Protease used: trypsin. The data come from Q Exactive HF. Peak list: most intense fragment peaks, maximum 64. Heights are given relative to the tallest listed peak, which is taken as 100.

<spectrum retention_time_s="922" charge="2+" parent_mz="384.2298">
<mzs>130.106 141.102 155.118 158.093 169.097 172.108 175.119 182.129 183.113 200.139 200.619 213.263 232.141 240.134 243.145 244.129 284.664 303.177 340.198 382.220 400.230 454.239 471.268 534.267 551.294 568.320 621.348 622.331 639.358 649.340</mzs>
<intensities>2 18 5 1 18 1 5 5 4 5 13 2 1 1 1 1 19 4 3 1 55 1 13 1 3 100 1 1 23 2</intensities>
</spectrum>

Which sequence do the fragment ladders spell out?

Precursor: m/z 384.2298; charge: 2+; neutral mass: 766.445 Da.

y-ion ladder, read starting at the C-terminus, from H2O plus a proton (19.018):
y1 175.119: +156.101 = R
y2 232.141: +57.022 = G
y3 303.177: +71.036 = A
y4 400.230: +97.053 = P
y5 471.268: +71.038 = A
y6 568.320: +97.052 = P
y7 639.358: +71.038 = A
From the last y ion to the intact peptide (MH+): 128.09 = K

Result: KAPAPAGR, 766.445 Da (calculated).

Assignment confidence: 99%
Peaks accounted for: y6 = 568.32; y4 = 400.23; y7 = 639.36; y6^2+ = 284.66; int AP = 169.10; int AP-28 = 141.10; y4^2+ = 200.62; y5 = 471.27; b2 = 200.14; y1 = 175.12; b2-18 = 182.13; b2-17 = 183.11; y3 = 303.18; y6-17 = 551.29; y2 = 232.14; y4-18 = 382.22; int APA = 240.13; y5-17 = 454.24; y1-17 = 158.09; y7-17 = 622.33